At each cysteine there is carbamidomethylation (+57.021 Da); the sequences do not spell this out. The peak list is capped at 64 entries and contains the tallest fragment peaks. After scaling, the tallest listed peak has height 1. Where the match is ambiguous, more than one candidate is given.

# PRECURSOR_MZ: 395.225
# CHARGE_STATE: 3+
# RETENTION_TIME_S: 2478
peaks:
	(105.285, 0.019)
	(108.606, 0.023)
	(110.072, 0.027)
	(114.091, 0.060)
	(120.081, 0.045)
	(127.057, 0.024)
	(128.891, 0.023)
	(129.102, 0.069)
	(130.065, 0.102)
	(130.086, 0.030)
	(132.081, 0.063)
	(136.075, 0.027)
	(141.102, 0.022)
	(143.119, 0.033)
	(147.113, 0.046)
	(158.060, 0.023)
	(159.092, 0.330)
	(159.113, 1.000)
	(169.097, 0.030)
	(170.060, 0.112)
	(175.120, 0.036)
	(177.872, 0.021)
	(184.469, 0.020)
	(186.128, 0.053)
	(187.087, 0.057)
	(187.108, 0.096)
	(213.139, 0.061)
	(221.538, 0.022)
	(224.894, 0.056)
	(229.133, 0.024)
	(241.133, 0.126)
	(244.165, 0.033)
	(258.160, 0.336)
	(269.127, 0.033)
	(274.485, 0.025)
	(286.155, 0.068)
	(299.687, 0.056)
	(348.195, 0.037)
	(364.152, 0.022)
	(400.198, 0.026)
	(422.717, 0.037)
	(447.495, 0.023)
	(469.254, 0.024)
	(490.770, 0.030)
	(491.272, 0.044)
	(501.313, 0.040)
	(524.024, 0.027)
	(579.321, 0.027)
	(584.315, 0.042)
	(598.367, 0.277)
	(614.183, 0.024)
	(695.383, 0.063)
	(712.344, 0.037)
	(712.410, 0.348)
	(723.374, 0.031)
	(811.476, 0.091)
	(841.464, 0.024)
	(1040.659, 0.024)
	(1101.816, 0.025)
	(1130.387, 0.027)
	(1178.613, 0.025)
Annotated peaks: y1 = 147.113, y2 = 244.165, y4 = 501.313, y5 = 598.367, y5^2+ = 299.687, y6 = 712.410, y7 = 811.476, b2 = 187.108, y1-18 = 129.102, y1-17 = 130.086, y6-17 = 695.383, y6-17^2+ = 348.195, y8-17^2+ = 490.770, b2-18 = 169.097, a2 = 159.113, int VW-28 = 258.160, int VW = 286.155, int WVN = 400.198, int NPTR = 469.254, imm. W = 159.092
Suggested sequence: SVWVNPTRPK - 99%
Modified residues: none
Calculated monoisotopic mass: 1182.6509 Da
Backbone bonds with an ion: 7 of 9
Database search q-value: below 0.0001
Protein: Pentatricopeptide repeat-containing protein At5g46580, chloroplastic (At5g46580, Q9LS25)
Position in protein: 90-99
Residues whose order the peaks leave open: S1-V2, T7-R8

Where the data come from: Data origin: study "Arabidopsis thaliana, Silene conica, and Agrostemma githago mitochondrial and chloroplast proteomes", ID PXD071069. Conditions of this sample: organism: Arabidopsis thaliana; strain: Col-0; material: purified chloroplasts from rosette leaves; time: about 9 weeks after sowing; medium: potting mix, short day (10 h light); extract: PreOmics iST lysis, S-trap tryptic digest. Cleavage enzyme: trypsin. Precursors were fragmented using HCD; instrument: Q Exactive HF.